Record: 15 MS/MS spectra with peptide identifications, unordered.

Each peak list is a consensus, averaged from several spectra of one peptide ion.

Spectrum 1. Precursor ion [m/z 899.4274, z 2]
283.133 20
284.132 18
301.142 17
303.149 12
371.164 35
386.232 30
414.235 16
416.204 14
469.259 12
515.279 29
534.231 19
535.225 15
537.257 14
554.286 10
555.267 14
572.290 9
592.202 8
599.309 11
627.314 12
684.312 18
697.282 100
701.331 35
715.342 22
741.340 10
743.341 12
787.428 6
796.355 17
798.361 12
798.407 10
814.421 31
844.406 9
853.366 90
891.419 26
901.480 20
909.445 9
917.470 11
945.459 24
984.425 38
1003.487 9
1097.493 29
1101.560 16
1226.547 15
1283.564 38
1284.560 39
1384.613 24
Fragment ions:
y_2 +QH: 284.132
y_3 +S: 371.164
y_4 +Y: 534.231
y_5 +Y: 697.282
y_6 +V: 796.355
y_7 +G: 853.366
y_8 +M: 984.425
y_9 +L: 1097.493
y_10 +E: 1226.547
y_11 +G: 1283.564
y_12 +T: 1384.613
b_3 +VSN: 301.142
b_4 +L: 414.235
b_5 +T: 515.279
b_6 +G: 572.290
b_7 +E: 701.331
b_8 +L: 814.421
b_9 +M: 945.459
b_11 +GV: 1101.560
b_3-H2O: 283.133
b_6-H2O: 554.286
b_6-NH3: 555.267
b_7-NH3: 684.312
a_4: 386.232
a_9: 917.470
internal SNLT: 416.204
y_11 iso1: 1284.560
Proposed peptide: VSNLTGELMGVYYSQH
How sure: 99%
Not ruled out: none in contention

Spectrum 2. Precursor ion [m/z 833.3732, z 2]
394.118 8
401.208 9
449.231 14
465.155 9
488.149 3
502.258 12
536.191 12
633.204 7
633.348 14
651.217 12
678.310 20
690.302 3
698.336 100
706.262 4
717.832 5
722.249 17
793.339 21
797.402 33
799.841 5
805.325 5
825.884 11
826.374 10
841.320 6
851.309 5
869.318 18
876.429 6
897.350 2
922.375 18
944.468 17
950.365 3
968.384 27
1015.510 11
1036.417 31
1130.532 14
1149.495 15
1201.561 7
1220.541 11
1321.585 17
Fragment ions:
y_3 +PER: 401.208
y_6 +PAE: 698.336
y_7 +V: 797.402
y_8 +F: 944.468
y_9 +A: 1015.510
y_10 +D: 1130.532
y_11 +A: 1201.561
b_3 +YDD: 394.118
b_4 +A: 465.155
b_5 +A: 536.191
b_6 +D: 651.217
b_7 +A: 722.249
b_8 +F: 869.318
b_9 +V: 968.384
b_6-H2O: 633.204
b_8-H2O: 851.309
a_8: 841.320
Proposed peptide: YDDAADAFVPAEPER
How sure: 99%
Not ruled out: none in contention

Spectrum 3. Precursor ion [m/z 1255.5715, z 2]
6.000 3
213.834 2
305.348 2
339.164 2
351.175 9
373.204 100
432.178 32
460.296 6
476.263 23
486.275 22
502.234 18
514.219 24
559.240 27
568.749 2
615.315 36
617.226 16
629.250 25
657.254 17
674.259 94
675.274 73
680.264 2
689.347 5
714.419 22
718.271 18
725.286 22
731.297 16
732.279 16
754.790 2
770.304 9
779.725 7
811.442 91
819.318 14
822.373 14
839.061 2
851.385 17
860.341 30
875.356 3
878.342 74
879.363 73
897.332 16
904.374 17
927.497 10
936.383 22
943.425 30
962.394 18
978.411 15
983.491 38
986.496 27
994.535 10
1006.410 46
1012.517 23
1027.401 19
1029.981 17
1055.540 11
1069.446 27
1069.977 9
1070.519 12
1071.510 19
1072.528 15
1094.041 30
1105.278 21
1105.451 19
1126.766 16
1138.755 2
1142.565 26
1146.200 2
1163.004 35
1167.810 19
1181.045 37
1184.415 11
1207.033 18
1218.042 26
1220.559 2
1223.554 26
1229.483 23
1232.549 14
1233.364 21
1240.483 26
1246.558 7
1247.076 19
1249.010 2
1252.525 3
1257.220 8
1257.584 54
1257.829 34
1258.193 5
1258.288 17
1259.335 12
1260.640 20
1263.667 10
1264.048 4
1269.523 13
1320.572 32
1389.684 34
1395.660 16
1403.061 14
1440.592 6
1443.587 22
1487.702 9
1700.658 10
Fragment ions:
y_3 +PEK: 373.204
y_4 +L: 486.275
y_5 +E: 615.315
y_6 +V: 714.419
y_7 +P: 811.442
y_9 +GD: 983.491
y_10 +S: 1070.519
y_13 +FTA: 1389.684
y_20++: 1069.446
b_5: 559.240
b_6 +D: 674.259
b_7 +G: 731.297
b_8 +F: 878.342
b_10 +GA: 1006.410
b_14: 1440.592
y_14-NH3: 1487.702
b_8-H2O: 860.341
a_10: 978.411
parent-H2O++: 1246.558
parent-NH3++: 1247.076
b_6 iso1: 675.274
Proposed peptide: VSGEWDGFGADFTASGDPVELPEK
How sure: 99%
Not ruled out: none in contention

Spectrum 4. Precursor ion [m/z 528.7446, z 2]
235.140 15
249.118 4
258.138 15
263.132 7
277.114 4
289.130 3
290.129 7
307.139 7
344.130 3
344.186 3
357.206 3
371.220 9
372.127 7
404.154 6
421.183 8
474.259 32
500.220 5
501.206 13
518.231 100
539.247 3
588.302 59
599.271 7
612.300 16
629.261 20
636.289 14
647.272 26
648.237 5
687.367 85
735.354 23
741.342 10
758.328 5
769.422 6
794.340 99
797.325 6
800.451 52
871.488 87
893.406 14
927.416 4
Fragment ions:
y_2 +C[Carbamidomethyl]K: 307.139
y_3 +N: 421.183
y_4 +P: 518.231
y_5 +E: 647.272
y_6 +F: 794.340
y_7 +V: 893.406
b_2 +YV: 263.132
b_4 +FE: 539.247
b_5 +P: 636.289
y_2-H2O: 289.130
y_3-NH3: 404.154
y_4-H2O: 500.220
y_4-NH3: 501.206
y_5-H2O: 629.261
a_2: 235.140
internal FE-CO: 249.118
internal FE: 277.114
internal PNC[Carbamidomethyl]: 372.127
Proposed peptide: YVFEPNC[Carbamidomethyl]K
How sure: 99%
Not ruled out: none in contention

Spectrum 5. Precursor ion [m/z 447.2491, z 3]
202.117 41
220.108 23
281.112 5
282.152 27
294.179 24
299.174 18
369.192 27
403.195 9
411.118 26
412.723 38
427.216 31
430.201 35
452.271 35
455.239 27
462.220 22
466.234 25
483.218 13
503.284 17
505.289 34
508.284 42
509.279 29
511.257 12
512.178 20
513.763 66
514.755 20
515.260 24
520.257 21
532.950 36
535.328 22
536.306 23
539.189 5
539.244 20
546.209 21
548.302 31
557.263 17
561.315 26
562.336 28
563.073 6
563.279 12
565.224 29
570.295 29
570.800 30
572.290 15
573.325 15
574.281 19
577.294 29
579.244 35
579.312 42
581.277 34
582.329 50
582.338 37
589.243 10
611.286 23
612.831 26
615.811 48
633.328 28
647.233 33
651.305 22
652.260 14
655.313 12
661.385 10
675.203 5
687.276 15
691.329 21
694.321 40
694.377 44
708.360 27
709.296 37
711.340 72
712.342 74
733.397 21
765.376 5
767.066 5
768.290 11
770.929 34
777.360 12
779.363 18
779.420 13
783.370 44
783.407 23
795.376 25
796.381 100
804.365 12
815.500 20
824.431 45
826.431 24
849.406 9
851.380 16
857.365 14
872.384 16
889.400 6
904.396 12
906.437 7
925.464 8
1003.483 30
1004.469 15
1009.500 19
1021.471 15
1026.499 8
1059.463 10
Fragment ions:
y_5: 574.281
y_6 +H: 711.340
y_7 +I: 824.431
y_7++: 412.723
y_8 +T: 925.464
y_9 +T: 1026.499
y_9++: 513.763
y_10++ +I: 570.295
y_5-NH3: 557.263
y_6-NH3: 694.321
y_9-NH3: 1009.500
y_10-H2O++: 561.315
y_10++ iso1: 570.800
Proposed peptide: TVITTIHQPSSR
How sure: 99%
Not ruled out: none in contention

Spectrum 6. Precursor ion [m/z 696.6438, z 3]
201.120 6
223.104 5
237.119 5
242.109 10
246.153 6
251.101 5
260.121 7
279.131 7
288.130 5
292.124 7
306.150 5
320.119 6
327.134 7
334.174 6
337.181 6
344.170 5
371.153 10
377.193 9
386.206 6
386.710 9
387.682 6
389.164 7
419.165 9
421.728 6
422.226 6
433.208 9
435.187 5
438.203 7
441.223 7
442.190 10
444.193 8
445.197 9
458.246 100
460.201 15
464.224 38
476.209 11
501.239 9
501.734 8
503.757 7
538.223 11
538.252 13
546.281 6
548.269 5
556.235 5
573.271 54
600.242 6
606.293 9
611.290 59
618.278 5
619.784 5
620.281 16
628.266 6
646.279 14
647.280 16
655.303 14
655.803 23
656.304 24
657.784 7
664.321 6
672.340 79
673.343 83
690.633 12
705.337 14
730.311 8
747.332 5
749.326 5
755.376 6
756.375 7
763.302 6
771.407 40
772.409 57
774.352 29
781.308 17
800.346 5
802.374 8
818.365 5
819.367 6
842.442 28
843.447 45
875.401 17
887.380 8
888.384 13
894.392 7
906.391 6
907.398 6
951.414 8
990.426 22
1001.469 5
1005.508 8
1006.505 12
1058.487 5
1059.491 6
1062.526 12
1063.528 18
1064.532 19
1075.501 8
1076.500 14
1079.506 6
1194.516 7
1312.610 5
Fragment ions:
y_2 +AR: 246.153
y_3 +M: 377.193
y_4 +S: 464.224
y_5 +F: 611.290
y_5++: 306.150
y_6 +Y: 774.352
y_6++: 387.682
y_7 +T: 875.401
y_7++: 438.203
y_8 +D: 990.426
y_10 +GF: 1194.516
y_13++ +GEI: 747.332
b_2 +YS: 251.101
b_4 +WT: 538.223
b_7 +GGE: 781.308
b_8 +I: 894.392
b_9 +G: 951.414
b_3-H2O: 419.165
b_7-H2O: 763.302
a_2: 223.104
parent-H2O+++: 690.633
internal GFD: 320.119
internal IGFD: 433.208
Proposed peptide: YSWTGGEIGFDTYFSMAR
How sure: 99%
Not ruled out: none in contention

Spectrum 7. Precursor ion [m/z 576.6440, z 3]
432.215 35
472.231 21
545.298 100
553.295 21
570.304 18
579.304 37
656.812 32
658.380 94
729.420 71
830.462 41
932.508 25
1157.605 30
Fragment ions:
y_3 +EQR: 432.215
y_4 +L: 545.298
y_5 +L: 658.380
y_6 +A: 729.420
y_7 +T: 830.462
y_10 +PET: 1157.605
y_10++: 579.304
b_5: 472.231
y_10-H2O++: 570.304
b_6-H2O: 553.295
Proposed peptide: VVEGSVPETTALLEQR
How sure: 90%
Not ruled out: none in contention

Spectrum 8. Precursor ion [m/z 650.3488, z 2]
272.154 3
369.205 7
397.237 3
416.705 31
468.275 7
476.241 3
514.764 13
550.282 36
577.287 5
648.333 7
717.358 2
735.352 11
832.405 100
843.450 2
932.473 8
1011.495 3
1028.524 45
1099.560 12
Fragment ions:
y_4: 476.241
y_5 +T: 577.287
y_7 +SA: 735.352
y_8 +P: 832.405
y_8++: 416.705
y_10 +PV: 1028.524
y_10++: 514.764
y_11 +A: 1099.560
y_11++: 550.282
b_3 +TVA: 272.154
b_4 +P: 369.205
b_5 +V: 468.275
y_10-NH3: 1011.495
Proposed peptide: TVAPVPSATAETR
How sure: 99%
Not ruled out: none in contention

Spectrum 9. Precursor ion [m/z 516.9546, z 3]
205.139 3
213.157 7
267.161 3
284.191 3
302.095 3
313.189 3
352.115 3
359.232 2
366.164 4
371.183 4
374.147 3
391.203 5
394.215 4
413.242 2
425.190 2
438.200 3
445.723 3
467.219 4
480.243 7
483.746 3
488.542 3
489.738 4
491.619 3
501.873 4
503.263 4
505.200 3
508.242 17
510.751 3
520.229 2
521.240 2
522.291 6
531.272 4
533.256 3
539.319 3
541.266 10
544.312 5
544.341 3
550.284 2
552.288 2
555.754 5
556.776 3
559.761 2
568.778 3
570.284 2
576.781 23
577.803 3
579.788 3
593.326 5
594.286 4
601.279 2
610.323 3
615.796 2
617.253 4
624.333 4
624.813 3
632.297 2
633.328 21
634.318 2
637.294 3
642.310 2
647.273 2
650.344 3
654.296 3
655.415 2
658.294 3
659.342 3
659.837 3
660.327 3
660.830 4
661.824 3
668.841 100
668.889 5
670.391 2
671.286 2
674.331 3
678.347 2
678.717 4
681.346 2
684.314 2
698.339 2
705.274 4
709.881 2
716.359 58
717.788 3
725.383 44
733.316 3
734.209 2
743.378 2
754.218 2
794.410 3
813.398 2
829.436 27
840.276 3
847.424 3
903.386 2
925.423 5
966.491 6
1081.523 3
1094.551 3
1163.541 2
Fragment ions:
y_3 +IAR: 359.232
y_5 +NA: 544.312
y_6 +D: 659.342
y_7 +G: 716.359
y_8 +L: 829.436
y_9 +H: 966.491
y_9++: 483.746
y_10 +D: 1081.523
y_10++: 541.266
y_11++ +A: 576.781
y_12++ +L: 633.328
y_13++ +A: 668.841
y_14++ +L: 725.383
b_2 +VL: 213.157
b_3 +A: 284.191
b_10++: 503.263
y_4-NH3: 413.242
y_6-NH3: 642.310
y_7-H2O: 698.339
y_12-NH3++: 624.813
y_13-H2O++: 659.837
y_13-NH3++: 660.327
internal ALAD: 371.183
y_13-NH3++ iso1: 660.830
Proposed peptide: VLALADHLGDNAIAR
How sure: 99%
Not ruled out: none in contention

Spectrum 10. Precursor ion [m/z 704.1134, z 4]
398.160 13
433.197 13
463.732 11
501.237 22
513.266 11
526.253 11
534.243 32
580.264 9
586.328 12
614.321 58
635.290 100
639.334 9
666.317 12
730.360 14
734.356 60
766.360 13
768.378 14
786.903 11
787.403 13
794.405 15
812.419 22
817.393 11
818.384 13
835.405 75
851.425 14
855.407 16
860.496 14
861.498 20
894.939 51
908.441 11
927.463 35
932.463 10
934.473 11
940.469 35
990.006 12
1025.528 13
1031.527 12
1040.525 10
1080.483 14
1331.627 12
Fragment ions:
y_4: 433.197
y_5 +T: 534.243
y_6 +T: 635.290
y_7 +V: 734.356
y_8 +T: 835.405
y_9 +V: 934.473
y_13: 1331.627
y_13++: 666.317
y_14++ +K: 730.360
y_15++ +I: 786.903
y_16++ +E: 851.425
y_17++ +S: 894.939
b_4: 501.237
b_5 +L: 614.321
b_7 +PT: 812.419
b_8++ +N: 463.732
b_9 +V: 1025.528
b_9++: 513.266
b_17++: 940.469
b_18++ +V: 990.006
b_19++ +T: 1040.525
b_22+++ +VTT: 794.405
y_8-NH3: 818.384
b_8-H2O: 908.441
b_19-H2O++: 1031.527
a_5: 586.328
internal PGQD: 398.160
y_15++ iso1: 787.403
Proposed peptide: YTVHLPTNVSEIKPGQDVTVTTDNGK
How sure: 99%
Not ruled out: none in contention

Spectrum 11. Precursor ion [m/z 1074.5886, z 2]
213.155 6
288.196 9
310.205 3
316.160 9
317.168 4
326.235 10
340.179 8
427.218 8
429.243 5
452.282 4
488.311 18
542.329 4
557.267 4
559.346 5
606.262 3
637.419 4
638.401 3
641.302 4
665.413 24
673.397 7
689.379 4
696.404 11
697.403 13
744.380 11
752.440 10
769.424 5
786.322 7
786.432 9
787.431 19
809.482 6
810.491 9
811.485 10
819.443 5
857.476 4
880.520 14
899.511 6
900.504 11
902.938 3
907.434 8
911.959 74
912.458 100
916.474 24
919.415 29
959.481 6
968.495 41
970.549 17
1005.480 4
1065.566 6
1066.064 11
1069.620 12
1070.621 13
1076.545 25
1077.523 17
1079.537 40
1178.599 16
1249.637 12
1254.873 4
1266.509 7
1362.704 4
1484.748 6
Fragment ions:
y_2 +LR: 288.196
y_4 +SL: 488.311
y_5 +A: 559.346
y_6 +N: 673.397
y_7 +N: 787.431
y_8 +E: 916.474
y_9 +Y: 1079.537
y_10 +V: 1178.599
y_11 +A: 1249.637
y_16++: 911.959
y_17++ +L: 968.495
b_2 +VI: 213.155
b_3 +L: 326.235
b_6 +PLE: 665.413
b_7 +S: 752.440
b_8 +F: 899.511
b_9 +A: 970.549
b_10 +V: 1069.620
y_5-NH3: 542.329
y_7-H2O: 769.424
y_16-H2O++: 902.938
y_17-H2O++: 959.481
a_6: 637.419
parent-H2O++: 1065.566
parent-NH3++: 1066.064
internal PLE: 340.179
internal PLES: 427.218
y_16++ iso1: 912.458
b_10 iso1: 1070.621
Proposed peptide: VILPLESFAVYENNASLLR
How sure: 99%
Not ruled out: none in contention

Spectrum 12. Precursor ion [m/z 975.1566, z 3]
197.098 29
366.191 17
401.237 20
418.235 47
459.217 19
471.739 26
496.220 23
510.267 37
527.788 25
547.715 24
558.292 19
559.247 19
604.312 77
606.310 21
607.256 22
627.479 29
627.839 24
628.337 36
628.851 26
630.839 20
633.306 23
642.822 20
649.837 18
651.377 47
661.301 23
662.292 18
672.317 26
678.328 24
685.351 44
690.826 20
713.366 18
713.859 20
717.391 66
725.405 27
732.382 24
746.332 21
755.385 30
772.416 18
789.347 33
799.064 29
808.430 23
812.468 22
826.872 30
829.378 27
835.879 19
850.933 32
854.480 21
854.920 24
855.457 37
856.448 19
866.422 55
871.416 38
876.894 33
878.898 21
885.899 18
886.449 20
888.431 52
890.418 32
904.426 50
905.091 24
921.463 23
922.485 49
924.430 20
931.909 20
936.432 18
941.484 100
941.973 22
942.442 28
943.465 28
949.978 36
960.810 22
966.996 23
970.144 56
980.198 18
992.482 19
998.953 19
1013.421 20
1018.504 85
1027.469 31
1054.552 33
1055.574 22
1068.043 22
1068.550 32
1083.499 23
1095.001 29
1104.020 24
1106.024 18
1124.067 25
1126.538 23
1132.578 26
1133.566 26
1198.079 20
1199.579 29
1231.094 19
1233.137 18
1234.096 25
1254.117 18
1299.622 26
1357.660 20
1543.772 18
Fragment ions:
y_4: 418.235
y_5 +W: 604.312
y_6 +L: 717.391
y_8 +SH: 941.484
y_9 +L: 1054.552
y_9++: 527.788
y_11++ +TV: 627.839
y_12++ +D: 685.351
y_14 +SS: 1543.772
y_18++: 921.463
y_19++ +G: 949.978
y_20++ +H: 1018.504
y_21++ +V: 1068.043
y_24++ +AMQ: 1233.137
y_26+++ +DM: 904.426
b_4: 459.217
b_6 +AM: 661.301
b_7 +Q: 789.347
b_8 +V: 888.431
b_14++: 690.826
b_18++: 885.899
b_22++: 1104.020
y_8-NH3: 924.430
b_8-NH3: 871.416
b_17-NH3++: 826.872
b_18-H2O++: 876.894
b_22-H2O++: 1095.001
a_6: 633.306
internal TVLS: 401.237
internal MQVH: 496.220
y_11++ iso1: 628.337
y_9 iso1: 1055.574
y_21++ iso1: 1068.550
Proposed peptide: VLDMAMQVHGAAGVSSDTVLSHLWATAR
How sure: 99%
Not ruled out: none in contention

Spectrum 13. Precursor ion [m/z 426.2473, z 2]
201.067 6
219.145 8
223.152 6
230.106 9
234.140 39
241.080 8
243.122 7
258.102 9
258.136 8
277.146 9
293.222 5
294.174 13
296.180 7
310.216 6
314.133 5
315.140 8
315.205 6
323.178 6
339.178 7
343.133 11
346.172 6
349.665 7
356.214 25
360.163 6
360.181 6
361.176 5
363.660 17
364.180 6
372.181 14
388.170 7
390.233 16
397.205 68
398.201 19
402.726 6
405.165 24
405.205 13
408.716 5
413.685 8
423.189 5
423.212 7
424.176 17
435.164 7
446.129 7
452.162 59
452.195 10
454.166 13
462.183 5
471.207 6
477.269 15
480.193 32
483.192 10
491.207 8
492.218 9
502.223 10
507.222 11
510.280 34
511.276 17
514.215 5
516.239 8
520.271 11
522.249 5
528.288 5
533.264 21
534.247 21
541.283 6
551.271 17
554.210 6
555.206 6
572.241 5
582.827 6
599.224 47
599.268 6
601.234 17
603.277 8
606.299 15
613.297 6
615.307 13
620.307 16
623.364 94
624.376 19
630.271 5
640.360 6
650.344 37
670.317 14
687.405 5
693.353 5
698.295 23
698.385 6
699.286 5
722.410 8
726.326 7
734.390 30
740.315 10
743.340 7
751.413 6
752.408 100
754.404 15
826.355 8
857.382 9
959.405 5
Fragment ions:
y_2 +SK: 234.140
y_3 +Y: 397.205
y_4 +L: 510.280
y_5 +L: 623.364
y_6 +E: 752.408
y_6-H2O: 734.390
internal LYS-H2O: 346.172
internal ELL: 356.214
internal LYS: 364.180
internal LLY: 390.233
internal LLYS: 477.269
y_4 iso1: 511.276
y_5 iso1: 624.376
Proposed peptide: VELLYSK
How sure: 99%
Not ruled out: none in contention

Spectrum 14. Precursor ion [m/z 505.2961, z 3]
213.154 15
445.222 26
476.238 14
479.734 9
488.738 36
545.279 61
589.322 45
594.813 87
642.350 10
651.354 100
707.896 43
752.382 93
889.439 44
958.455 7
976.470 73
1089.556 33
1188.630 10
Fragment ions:
y_4: 476.238
y_5 +L: 589.322
y_6 +Y: 752.382
y_7 +H: 889.439
y_7++: 445.222
y_8 +S: 976.470
y_8++: 488.738
y_9 +L: 1089.556
y_9++: 545.279
y_10 +V: 1188.630
y_10++: 594.813
y_11++ +I: 651.354
y_12++ +L: 707.896
b_2 +VL: 213.154
y_8-H2O: 958.455
y_8-H2O++: 479.734
y_11-H2O++: 642.350
Proposed peptide: VLIVLSHYLETAR
How sure: 99%
Not ruled out: none in contention

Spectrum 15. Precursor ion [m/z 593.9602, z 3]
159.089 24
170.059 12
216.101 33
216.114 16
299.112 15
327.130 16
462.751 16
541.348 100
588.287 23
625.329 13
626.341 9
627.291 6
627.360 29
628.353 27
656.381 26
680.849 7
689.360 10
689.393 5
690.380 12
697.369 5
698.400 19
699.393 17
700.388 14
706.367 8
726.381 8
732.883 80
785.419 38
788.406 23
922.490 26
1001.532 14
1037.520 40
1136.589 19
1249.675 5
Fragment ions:
y_5: 541.348
y_6 +D: 656.381
y_7 +E: 785.419
y_8 +H: 922.490
y_9 +D: 1037.520
y_10 +V: 1136.589
y_11 +I: 1249.675
y_11++: 625.329
y_12++ +Q: 689.360
y_13++ +S: 732.883
y_12-NH3++: 680.849
y_14-H2O++: 788.406
b_5-NH3: 627.291
b_6-NH3: 726.381
parent-NH3+++: 588.287
internal SQ: 216.101
immonium W: 159.089
Proposed peptide: WESQIVDHEDGPLVR
How sure: 99%
Not ruled out: none in contention

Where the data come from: The analysed material came from Zea mays. Fragment ions were generated by CID.